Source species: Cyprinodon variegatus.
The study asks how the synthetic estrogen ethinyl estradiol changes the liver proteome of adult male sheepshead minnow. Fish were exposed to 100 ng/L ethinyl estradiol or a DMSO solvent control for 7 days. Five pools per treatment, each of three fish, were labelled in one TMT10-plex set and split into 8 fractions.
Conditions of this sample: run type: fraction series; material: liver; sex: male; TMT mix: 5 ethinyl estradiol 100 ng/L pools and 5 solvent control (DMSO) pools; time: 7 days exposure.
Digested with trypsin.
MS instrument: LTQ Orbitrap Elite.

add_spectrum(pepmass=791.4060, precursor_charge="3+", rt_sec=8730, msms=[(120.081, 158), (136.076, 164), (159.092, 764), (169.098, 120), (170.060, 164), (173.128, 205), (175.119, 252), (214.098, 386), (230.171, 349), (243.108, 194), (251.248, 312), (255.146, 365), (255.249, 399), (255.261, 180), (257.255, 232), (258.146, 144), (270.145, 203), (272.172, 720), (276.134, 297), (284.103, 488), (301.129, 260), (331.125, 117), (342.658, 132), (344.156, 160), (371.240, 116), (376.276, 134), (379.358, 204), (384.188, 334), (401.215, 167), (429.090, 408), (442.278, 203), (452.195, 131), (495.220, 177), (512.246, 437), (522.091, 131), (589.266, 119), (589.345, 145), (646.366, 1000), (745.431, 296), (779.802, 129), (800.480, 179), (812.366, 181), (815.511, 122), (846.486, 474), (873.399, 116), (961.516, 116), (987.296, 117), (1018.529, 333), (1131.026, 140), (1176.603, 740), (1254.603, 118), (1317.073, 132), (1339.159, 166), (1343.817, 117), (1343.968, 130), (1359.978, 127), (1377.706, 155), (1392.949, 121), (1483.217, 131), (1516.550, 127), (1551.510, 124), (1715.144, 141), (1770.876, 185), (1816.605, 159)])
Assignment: WNPATNQIASLGTGDTVGFAVPR - 99%
Formula: C105H162N30O33
Mass error: +1.7 ppm
Intensity explained: 57%
Bonds covered: 13 of 22
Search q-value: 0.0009
Observed mass: 2371.196 Da
Fragment assignments: y1 175.119 | y2 272.172 | y3 371.240 | y4 442.278 | y5 589.345 | y6 646.366 | y7 745.431 | y8 846.486 | y9 961.516 | y10 1018.529 | y12 1176.603 | b2 301.129 | b7 812.366 | y2-NH3 255.146 | b2-NH3 284.103 | b4-NH3 452.195 | internal PA 169.098 | internal NQ 243.108 | internal SLG 258.146 | internal PAT 270.145 | internal GFA 276.134 | internal GTGD 331.125 | internal TNQ 344.156 | internal NPAT 384.188 | internal PATNQ 512.246 | F immonium 120.081 | W immonium 159.092